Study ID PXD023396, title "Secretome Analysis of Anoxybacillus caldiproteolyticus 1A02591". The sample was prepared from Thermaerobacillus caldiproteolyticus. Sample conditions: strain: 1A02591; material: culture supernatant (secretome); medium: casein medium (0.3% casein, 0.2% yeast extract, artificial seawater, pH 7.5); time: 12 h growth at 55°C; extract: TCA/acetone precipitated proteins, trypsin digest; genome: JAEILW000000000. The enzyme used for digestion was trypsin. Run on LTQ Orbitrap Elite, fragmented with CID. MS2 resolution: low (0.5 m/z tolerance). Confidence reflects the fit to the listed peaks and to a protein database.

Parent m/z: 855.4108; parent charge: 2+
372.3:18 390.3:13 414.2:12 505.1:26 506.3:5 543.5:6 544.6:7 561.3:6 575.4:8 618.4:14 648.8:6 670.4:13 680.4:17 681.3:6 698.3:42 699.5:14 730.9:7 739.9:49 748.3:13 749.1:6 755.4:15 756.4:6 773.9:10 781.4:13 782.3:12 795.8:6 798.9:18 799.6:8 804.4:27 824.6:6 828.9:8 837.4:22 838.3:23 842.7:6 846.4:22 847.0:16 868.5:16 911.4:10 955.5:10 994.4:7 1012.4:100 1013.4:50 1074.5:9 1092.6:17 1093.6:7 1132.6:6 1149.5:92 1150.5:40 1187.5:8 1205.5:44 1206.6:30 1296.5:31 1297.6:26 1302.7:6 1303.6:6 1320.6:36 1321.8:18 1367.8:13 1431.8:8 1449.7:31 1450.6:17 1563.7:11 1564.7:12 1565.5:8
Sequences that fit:
1) LTQAFHGSSYIDENK (prob. 99%)
Modified residues: none
Molecular formula: C75H112N20O26
Calculated mass: 1708.8057 Da
Explained intensity: 77%
Bonds covered: 14 of 14
Source protein: UPF0173 metal-dependent hydrolase HNR31_000553 (HNR31_000553, A0A7W0BWT1)
Protein positions: 103-117
Neutral mass: 1708.807 Da
Peak identities:
y3 390.3
b4 414.2
y4 505.1
b5-H2O 543.5
b5 561.3
y10++ 575.4
y5 618.4
y11++ 648.8
a6 670.4
b6-H2O 680.4
b6 698.3
b6 isotope 699.5
y13++ 748.3
b7 755.4
b7 isotope 756.4
y6 781.4
y14++ 798.9
b8-H2O 824.6
p-H2O++ 846.4
y7 868.5
b9-H2O 911.4
y8 955.5
y9-H2O 994.4
y9 1012.4
y9 isotope 1013.4
b10-H2O 1074.5
b10 1092.6
b10 isotope 1093.6
y10-NH3 1132.6
y10 1149.5
y10 isotope 1150.5
b11-H2O 1187.5
b11 1205.5
b11 isotope 1206.6
y11 1296.5
y11 isotope 1297.6
b12-H2O 1302.7
b12-NH3 1303.6
b12 1320.6
y12 1367.8
b13 1449.7
b13 isotope 1450.6
b14 1563.7
b14 isotope 1564.7